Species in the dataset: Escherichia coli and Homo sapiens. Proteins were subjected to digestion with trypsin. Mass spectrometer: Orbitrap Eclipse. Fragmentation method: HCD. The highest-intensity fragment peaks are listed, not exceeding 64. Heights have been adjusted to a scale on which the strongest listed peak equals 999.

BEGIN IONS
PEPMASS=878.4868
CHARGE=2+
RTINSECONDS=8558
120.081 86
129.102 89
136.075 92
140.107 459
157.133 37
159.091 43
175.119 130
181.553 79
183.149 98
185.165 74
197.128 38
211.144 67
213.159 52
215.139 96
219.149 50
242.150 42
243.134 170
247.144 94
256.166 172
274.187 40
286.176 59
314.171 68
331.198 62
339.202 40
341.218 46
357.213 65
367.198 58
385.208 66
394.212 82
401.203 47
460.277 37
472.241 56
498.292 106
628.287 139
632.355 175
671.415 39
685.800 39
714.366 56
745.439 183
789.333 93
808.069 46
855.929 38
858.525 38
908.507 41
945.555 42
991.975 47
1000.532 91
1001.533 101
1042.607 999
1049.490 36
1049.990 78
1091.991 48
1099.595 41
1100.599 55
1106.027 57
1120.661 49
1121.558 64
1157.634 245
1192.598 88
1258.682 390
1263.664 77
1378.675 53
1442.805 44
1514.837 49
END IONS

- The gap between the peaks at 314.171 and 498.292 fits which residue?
  Gap of 184.121 observed, consistent with residue mass 184.121 for lysine (K) with propionylation.

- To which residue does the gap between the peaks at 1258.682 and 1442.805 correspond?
  The difference is 184.123, which corresponds to lysine (K) with propionylation, residue mass 184.121.

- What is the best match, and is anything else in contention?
  LEAK[+56.0262]TDPSILGGMIVR, 90%

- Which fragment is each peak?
  175.119 y1, 185.165 internal-IV-CO, 213.159 internal-IV, 215.139 a2, 243.134 b2, 256.166 internal-AK[+56.0262], 274.187 y2, 286.176 a3, 314.171 b3, 339.202 internal-AK[+56.0262]T-H2O, 341.218 internal-ILGG, 357.213 internal-AK[+56.0262]T, 367.198 internal-EAK[+56.0262]-H2O, 385.208 internal-EAK[+56.0262], 401.203 internal-K[+56.0262]TD, 472.241 internal-AK[+56.0262]TD, 498.292 b4, 632.355 y6, 714.366 b6, 745.439 y7, 858.525 y8, 945.555 y9, 1042.607 y10, 1157.634 y11, 1258.682 y12, 1442.805 y13